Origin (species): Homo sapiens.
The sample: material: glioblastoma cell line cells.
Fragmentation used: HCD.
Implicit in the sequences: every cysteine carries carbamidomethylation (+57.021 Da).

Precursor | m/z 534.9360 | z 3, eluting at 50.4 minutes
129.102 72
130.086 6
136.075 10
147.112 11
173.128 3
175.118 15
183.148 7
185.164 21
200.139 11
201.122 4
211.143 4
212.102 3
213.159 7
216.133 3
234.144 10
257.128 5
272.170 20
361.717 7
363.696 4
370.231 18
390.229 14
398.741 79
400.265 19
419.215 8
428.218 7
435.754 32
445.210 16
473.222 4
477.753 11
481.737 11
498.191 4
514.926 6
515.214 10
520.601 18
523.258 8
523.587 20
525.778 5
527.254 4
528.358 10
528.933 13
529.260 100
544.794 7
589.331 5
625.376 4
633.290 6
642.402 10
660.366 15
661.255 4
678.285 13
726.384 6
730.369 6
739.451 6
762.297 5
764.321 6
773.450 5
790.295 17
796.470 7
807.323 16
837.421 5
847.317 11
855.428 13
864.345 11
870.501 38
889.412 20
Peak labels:
y1: 175.118
y2: 272.170
y3: 400.265
y4: 528.358
y5: 642.402
y6: 739.451
y6²⁺: 370.231
y7: 796.470
y7²⁺: 398.741
y9²⁺: 544.794
b4: 515.214
b5: 678.285
b6: 807.323
b7: 864.345
y5-NH3: 625.376
y6-NH3²⁺: 361.717
y7-NH3²⁺: 390.229
b4-NH3: 498.191
b5-NH3: 661.255
b6-NH3: 790.295
b7-NH3: 847.317
p-H2O³⁺: 528.933
p-NH3³⁺: 529.260
internal-PN: 212.102
imm. Y: 136.075
Possible identities:
- (+43.01)-GREEYEGPNKKPR (almost certain, 99%)
Modifications: carbamylation on the N-terminus | Elemental formula: C67H107N23O23 | Theoretical neutral mass: 1601.7910 Da | Species: Homo sapiens | Measured neutral mass: 1601.786 Da | Residues whose order the peaks leave open: G1-E4